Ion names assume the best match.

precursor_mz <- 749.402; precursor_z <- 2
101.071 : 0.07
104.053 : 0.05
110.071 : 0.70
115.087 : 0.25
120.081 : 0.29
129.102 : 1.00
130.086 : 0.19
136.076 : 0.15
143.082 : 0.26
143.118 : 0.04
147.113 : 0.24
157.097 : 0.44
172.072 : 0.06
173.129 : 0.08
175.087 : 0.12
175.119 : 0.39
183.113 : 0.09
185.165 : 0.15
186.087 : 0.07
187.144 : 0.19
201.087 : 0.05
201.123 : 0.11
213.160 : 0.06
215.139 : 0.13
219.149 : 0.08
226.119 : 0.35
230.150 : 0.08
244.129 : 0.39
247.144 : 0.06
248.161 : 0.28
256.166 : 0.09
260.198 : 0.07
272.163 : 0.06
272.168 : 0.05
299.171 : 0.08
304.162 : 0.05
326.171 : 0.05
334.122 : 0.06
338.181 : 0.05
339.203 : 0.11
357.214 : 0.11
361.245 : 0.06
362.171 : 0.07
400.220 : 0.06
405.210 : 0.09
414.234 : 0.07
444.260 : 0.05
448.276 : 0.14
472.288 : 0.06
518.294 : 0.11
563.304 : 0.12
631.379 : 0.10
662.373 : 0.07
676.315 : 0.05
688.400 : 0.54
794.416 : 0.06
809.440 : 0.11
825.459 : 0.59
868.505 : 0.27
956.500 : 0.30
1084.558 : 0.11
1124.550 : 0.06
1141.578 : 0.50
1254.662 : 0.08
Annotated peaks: y1 175.119 | y2 304.162 | y3 405.210 | y4 518.294 | y5 631.379 | y6 688.400 | y7 825.459 | y8 956.500 | y9 1084.558 | y10 1141.578 | y11 1254.662 | b1 143.082 | b2 244.129 | b3 357.214 | b4 414.234 | y10-17 1124.550 | b2-18 226.119 | b3-18 339.203 | a1 115.087 | int(GQ) 186.087 | int(TL-28) 187.144 | int(TL) 215.139 | int(TLG) 272.163 | int(LGQ) 299.171 | int(TLGQ) 400.220 | immonium Q 101.071 | immonium M 104.053 | immonium H 110.071
Best hit: [Carbamyl]-VTLGQMHGLLTER
Confidence: 99%
Modifications: carbamylation on the N-terminus; Molecular formula: C63H108N20O20S; Cleavages seen: 12 of 12; Order taken from the database: none

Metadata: The sample derives from Homo sapiens. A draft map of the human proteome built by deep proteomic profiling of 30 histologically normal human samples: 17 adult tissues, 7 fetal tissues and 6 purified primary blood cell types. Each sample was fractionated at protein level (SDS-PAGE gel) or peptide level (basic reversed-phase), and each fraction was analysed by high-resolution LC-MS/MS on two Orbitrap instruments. The sample: clinical group: histologically normal; time: adult; material: CD4+ T cells; extract: basic reversed-phase peptide fractionation; method: basic reversed-phase fractionation, LTQ Orbitrap Velos; fraction: 16. Cleavage enzyme: trypsin. Precursor fragmentation: HCD.